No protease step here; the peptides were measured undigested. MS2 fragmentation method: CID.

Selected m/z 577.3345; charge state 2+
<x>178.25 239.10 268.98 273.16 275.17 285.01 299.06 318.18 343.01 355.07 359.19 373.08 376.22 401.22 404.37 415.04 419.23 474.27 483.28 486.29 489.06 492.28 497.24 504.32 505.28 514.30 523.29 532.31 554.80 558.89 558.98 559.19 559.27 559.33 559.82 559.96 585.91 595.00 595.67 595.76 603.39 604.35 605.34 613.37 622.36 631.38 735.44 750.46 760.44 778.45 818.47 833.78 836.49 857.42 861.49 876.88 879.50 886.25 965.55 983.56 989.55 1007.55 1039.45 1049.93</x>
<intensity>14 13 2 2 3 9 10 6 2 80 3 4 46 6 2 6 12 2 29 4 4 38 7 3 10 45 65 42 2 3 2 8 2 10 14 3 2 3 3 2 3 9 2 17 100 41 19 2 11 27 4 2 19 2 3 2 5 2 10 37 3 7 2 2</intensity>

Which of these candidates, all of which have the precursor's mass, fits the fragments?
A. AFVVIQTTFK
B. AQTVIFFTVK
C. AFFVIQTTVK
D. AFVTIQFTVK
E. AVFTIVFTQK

E fits best.

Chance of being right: 99%
Assignments: 275.17 (y2); 318.18 (b3); 359.19 (y3-NH3); 376.22 (y3); 401.22 (b4-H2O); 419.23 (b4); 483.28 (y8-H2O²⁺); 492.28 (y8²⁺); 504.32 (a5); 505.28 (y4-H2O); 514.30 (b5-H2O); 523.29 (y4); 532.31 (b5); 603.39 (a6); 604.35 (y5-H2O); 605.34 (y5-NH3); 613.37 (b6-H2O); 622.36 (y5); 631.38 (b6); 735.44 (y6); 750.46 (a7); 760.44 (b7-H2O); 778.45 (b7); 818.47 (y7-H2O); 836.49 (y7); 861.49 (b8-H2O); 879.50 (b8); 965.55 (y8-H2O); 983.56 (y8); 989.55 (b9-H2O); 1007.55 (b9)